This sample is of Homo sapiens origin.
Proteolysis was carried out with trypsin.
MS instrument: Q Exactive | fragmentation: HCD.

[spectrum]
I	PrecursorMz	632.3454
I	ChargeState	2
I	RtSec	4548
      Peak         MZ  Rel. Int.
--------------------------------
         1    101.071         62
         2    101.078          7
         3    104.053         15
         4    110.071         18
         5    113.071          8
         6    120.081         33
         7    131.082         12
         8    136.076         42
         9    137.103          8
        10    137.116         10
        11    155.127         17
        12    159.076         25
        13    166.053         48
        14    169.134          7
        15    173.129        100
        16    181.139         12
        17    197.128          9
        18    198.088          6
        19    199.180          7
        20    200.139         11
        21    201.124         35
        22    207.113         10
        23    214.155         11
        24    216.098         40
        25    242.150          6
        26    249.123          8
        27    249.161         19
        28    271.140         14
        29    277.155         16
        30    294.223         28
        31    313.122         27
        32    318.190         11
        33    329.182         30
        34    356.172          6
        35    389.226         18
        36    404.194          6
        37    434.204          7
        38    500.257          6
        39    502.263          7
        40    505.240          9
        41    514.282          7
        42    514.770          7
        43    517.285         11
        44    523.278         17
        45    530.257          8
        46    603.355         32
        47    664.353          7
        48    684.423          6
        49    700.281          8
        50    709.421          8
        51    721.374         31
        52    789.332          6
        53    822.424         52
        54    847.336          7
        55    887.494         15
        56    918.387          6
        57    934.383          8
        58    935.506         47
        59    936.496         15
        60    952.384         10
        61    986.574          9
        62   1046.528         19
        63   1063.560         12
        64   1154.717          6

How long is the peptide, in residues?
It contains 11 residues.

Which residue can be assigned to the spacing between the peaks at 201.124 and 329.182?
Spacing 128.058 -> glutamine (Q), residue mass 128.059.

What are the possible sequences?
SLQLTGFQAYK[+8.0142] (high)

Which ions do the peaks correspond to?
- y1, 155.127
- y2, 318.190
- y3, 389.226
- y4, 517.285
- y5, 664.353
- y6, 721.374
- y7, 822.424
- y8, 935.506
- y9, 1063.560
- b2, 201.124
- b3, 329.182
- y1-H2O, 137.116
- y4-NH3, 500.257
- y9-H2O++, 523.278
- a2, 173.129
- internal TG-CO, 131.082
- internal TG, 159.076
- internal LQ-CO, 214.155
- internal LQ, 242.150
- internal GFQA, 404.194
- internal TGFQ, 434.204
- Q immonium, 101.071
- F immonium, 120.081
- Y immonium, 136.076

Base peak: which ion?
Ion a2 is the peak at m/z 173.129: the first 2 residues (SL), charge 1+, minus CO.

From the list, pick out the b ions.
b2 and b3.

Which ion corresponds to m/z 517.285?
Peak m/z 517.285 -> y4: the last 4 residues (QAYK), charge 1+.